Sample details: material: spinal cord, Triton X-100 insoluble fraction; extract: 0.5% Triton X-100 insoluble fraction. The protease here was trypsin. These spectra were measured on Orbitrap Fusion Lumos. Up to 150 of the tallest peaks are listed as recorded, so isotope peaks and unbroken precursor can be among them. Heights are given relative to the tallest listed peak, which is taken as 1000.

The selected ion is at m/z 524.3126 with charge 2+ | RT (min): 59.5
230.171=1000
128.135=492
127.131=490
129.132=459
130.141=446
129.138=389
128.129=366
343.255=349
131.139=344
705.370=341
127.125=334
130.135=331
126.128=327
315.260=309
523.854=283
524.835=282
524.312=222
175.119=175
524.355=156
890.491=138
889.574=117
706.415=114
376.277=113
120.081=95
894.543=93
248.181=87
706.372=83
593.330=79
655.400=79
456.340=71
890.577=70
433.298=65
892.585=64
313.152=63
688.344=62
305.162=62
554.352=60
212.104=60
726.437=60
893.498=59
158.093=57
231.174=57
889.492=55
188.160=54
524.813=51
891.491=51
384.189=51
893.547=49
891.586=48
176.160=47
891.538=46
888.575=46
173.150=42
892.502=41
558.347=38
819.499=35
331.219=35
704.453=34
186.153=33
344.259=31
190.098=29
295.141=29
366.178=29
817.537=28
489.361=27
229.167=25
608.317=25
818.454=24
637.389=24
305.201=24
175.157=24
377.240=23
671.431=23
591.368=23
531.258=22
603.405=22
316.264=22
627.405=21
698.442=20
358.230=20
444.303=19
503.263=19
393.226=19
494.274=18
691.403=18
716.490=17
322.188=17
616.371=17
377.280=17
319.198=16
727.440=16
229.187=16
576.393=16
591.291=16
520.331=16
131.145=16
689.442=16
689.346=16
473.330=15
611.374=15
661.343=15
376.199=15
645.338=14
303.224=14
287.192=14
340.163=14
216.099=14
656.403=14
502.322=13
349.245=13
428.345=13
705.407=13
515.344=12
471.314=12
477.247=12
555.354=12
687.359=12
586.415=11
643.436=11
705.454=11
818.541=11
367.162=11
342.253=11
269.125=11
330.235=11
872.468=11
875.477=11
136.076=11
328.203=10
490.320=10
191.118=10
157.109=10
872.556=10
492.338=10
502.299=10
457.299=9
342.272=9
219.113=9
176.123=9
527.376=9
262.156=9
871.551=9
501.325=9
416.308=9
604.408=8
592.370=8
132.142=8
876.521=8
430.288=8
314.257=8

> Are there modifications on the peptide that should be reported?
Yes. To report: a TMT 6/10/11-plex tag on the N-terminus.

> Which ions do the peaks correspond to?
175.119 y1, 322.188 y2, 393.226 y3, 494.274 y4, 608.317 y5, 705.370 y6, 343.255 b1, 554.352 b3, 655.400 b4, 726.437 b5, 157.109 y1-H2O, 158.093 y1-NH3, 305.162 y2-NH3, 376.199 y3-NH3, 477.247 y4-NH3, 591.291 y5-NH3, 687.359 y6-H2O, 688.344 y6-NH3, 637.389 b4-H2O, 315.260 a1, 627.405 a4, 698.442 a5, 524.312 precursor(2+), 295.141 internal PNT-H2O, 313.152 internal PNT, 384.189 internal PNTA, 531.258 internal PNTAF, 120.081 imm. F, 230.171 tag ion, 126.128 reporter, 127.125 reporter, 127.131 reporter, 128.129 reporter, 128.135 reporter, 129.132 reporter, 129.138 reporter, 130.135 reporter, 130.141 reporter, 131.139 reporter, 131.145 reporter, 132.142 reporter iso1, 176.123 y1 iso1, 231.174 tag ion iso1, 316.264 a1 iso1, 344.259 b1 iso1, 524.813 precursor(2+) iso1, 555.354 b3 iso1, 656.403 b4 iso1, 689.346 y6-NH3 iso1, 706.372 y6 iso1, 727.440 b5 iso1

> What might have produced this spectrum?
[+229.1629]-IPNTAFR (confidence 0.99)

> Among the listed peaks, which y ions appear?
y1, y2, y3, y4, y5 and y6.